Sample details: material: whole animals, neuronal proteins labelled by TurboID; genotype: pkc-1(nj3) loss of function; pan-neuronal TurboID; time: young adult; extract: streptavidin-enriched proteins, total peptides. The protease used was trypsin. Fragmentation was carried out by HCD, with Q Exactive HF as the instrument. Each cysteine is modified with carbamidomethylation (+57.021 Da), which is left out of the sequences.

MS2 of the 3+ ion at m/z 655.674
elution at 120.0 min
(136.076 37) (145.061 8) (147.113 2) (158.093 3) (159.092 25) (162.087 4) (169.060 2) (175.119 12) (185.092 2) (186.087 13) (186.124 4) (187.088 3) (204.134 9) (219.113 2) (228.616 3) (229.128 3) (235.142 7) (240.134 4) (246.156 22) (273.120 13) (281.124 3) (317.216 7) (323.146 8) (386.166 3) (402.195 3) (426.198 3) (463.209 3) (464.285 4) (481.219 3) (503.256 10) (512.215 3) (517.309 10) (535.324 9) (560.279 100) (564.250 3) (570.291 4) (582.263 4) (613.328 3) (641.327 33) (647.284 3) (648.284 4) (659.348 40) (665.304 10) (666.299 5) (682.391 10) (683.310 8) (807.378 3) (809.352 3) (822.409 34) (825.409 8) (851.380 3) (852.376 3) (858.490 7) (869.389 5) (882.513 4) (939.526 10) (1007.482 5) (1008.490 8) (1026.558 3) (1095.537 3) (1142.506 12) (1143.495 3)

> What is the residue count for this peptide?
The peptide is 20 residues long.

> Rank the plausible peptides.
KSDAPAAPSNSGSLFAFLGK
Conf.: 99%

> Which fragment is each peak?
641.327 is b7, 682.391 is y6, 939.526 is y9, 535.324 is y5, 204.134 is y2, 825.409 is b9, 317.216 is y3, 186.124 is y2-H2O, 570.291 is b6, 882.513 is y8, 464.285 is y4, 613.328 is a7, 1026.558 is y10, 402.195 is b4, 147.113 is y1
Likely co-fragmented peptide: NAHSATTWSGQYVGGAEAR, charge 3, m/z 654.97; its peaks: 175.119 is y1, 186.087 is b2, 246.156 is y2, 323.146 is b3, 503.256 is y5, 560.279 is y6, 582.263 is b6, 659.348 is y7, 683.310 is b7, 822.409 is y8, 869.389 is b8, 1007.482 is y10